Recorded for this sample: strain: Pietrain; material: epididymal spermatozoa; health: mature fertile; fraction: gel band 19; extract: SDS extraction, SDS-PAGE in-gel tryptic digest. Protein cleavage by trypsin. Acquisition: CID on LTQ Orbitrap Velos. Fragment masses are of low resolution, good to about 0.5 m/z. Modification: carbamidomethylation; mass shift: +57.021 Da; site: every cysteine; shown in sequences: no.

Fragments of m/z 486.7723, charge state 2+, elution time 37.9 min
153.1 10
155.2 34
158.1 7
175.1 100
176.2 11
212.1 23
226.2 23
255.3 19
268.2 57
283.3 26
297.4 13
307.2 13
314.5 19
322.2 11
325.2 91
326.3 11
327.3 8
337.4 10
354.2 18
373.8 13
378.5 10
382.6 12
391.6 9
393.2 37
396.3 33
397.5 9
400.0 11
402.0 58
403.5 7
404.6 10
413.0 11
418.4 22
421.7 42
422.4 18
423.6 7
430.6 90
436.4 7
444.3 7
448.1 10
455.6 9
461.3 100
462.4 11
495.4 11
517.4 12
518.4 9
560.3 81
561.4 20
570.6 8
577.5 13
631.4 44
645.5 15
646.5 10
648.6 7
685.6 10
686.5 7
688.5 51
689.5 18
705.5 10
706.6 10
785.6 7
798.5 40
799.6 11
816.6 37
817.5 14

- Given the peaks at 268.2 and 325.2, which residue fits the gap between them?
  The residue mass of glycine (G) is 57.0, which matches the gap of 57.0.

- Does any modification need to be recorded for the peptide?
  Yes, it is modified: acetylation on the N-terminus.

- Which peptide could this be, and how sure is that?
  [Acetyl]-AGPGAVFRR, 99%

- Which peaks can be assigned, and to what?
  153.1 is b2-H2O, 158.1 is y1-NH3, 175.1 is y1, 268.2 is b3, 307.2 is b4-H2O, 325.2 is b4, 396.3 is b5, 397.5 is b5 13C, 402.0 is y7++, 430.6 is y8++, 495.4 is b6, 577.5 is y4, 648.6 is y5, 705.5 is y6, 785.6 is y7-NH3, 798.5 is b8, 799.6 is b8 13C

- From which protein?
  Transmembrane protein 256 (A0A8D1AEW6), residues 2 to 10; number of other genes with the same peptide: 4.

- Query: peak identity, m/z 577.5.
  At m/z 577.5 the ion is y4, which denotes the last 4 residues (VFRR), charge 1+.